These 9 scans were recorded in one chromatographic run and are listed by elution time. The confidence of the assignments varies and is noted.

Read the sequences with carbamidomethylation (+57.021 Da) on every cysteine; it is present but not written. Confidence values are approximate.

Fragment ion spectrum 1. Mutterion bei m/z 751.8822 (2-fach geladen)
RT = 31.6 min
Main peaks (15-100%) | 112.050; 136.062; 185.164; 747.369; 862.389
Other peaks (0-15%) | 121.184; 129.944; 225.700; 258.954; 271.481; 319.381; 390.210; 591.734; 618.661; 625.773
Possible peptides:
* LVNTNVDQSAAASGR: 60%
Peaks accounted for: 862.389 (y9), 185.164 (a2), 747.369 (y8), 390.210 (y4)

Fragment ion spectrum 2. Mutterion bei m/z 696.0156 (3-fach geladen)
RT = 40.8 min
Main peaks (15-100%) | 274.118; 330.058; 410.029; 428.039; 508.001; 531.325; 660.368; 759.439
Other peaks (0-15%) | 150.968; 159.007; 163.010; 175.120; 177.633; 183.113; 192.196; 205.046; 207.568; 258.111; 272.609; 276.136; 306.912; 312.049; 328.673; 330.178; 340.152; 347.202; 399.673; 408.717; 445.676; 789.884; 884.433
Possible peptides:
* DWSQRPGEENKVEAITAR: 90%
Modifications: none
Formula: C88H140N28O31
Mass error: +0.5 ppm
Peaks accounted for: 660.368 (y6), 759.439 (y7), 531.325 (y5), 274.118 (a2), 330.178 (y3-NH3), 347.202 (y3), 175.120 (y1)

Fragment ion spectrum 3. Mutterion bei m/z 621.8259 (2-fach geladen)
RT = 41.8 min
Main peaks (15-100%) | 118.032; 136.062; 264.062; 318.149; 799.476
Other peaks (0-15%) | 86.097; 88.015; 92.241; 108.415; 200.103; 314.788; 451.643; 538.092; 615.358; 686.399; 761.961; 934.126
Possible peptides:
* EDAQLAGALQAR: 90%
Modifications: none
Formula: C51H87N17O19
Mass error: +0.7 ppm
Peaks accounted for: 799.476 (y8), 615.358 (y6), 686.399 (y7), 86.097 (Imm-L/I)

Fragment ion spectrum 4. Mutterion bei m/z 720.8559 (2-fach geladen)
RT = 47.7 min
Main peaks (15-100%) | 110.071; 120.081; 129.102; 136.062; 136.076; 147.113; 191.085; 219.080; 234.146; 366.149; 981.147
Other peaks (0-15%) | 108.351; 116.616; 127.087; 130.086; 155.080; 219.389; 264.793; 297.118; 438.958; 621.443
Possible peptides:
* M[+15.9949]AFAEQGITELSK: 70%
Peaks accounted for: 219.080 (b2), 191.085 (a2), 366.149 (b3), 129.102 (y1-H2O), 234.146 (y2), 120.081 (Imm-F), 147.113 (y1), 155.080 (b2-CH4SO), 130.086 (y1-NH3)

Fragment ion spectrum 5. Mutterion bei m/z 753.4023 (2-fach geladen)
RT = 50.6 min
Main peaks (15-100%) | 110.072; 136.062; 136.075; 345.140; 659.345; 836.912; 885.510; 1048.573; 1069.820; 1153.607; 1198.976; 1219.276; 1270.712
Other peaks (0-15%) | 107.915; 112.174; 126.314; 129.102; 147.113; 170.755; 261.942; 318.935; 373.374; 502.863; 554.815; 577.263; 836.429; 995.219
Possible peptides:
* TENLYILPASQTR: 90%
Modifications: none
Formula: C66H108N18O22
Mass error: +1.0 ppm
Peaks accounted for: 659.345 (y6), 345.140 (b3), 885.510 (y8), 136.075 (Imm-Y), 1048.573 (y9)

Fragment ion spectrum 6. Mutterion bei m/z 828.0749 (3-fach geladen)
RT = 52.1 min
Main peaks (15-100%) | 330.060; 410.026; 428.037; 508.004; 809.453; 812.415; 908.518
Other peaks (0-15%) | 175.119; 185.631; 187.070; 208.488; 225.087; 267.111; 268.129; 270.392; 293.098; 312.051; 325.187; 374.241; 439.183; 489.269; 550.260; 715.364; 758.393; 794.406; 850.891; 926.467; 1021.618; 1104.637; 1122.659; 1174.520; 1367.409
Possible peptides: no peptide assigned

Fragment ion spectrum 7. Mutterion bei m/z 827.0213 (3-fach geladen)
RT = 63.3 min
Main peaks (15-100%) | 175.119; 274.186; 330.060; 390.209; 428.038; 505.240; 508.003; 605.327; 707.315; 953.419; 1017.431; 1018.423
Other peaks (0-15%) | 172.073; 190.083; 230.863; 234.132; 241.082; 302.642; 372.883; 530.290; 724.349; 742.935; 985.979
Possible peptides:
* NGEEEQQVSFNSIYM[+15.9949]MADSGAR: 60%
* DGQEEQQVSFNSIYM[+15.9949]MADSGAR: 30%
More than one peptide fits the precursor and some of the fragments.
Peaks accounted for (best match): 390.209 (y4), 707.315 (y7), 953.419 (y9-CH4SO), 175.119 (y1), 1017.431 (y9), 505.240 (y5), 172.073 (b2)

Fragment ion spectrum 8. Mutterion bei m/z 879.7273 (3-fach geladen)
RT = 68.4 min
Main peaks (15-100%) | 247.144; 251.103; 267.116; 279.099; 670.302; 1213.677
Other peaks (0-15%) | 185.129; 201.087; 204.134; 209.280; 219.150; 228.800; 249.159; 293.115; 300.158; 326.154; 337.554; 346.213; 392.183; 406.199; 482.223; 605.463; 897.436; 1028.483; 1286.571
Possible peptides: no peptide assigned

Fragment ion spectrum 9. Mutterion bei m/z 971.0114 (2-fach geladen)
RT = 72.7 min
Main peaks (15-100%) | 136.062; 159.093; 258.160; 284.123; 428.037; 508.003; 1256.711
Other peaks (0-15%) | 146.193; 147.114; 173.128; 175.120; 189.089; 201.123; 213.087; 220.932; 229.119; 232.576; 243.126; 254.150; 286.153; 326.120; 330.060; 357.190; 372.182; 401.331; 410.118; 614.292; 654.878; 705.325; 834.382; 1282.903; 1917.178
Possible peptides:
* WVAAGEAPADIALLGEMVK: 75%
Peaks accounted for: 258.160 (a2), 1256.711 (y12), 159.093 (Imm-W), 284.123 (PAD internal), 357.190 (b3), 286.153 (b2), 147.114 (y1), 614.292 (b6)

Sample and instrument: Runs appear to be phosphoproteomic analyses (HAMMOC phosphopeptide enrichment) of Klebsiella pneumoniae and a magA-related sample. Digestion protease: trypsin.